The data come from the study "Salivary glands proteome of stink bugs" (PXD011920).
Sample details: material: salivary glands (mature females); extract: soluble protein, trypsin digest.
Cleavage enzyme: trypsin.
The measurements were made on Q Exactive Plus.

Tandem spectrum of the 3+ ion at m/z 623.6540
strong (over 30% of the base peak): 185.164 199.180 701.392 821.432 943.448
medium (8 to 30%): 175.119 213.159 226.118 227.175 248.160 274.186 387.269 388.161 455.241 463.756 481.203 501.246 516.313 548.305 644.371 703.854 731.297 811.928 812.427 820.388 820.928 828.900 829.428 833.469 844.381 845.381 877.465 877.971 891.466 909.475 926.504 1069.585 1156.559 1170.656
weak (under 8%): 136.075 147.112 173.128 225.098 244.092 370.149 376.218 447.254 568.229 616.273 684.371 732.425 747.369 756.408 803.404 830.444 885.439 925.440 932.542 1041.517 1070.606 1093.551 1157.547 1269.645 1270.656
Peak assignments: no ion series assigned
Peptide call: no reliable match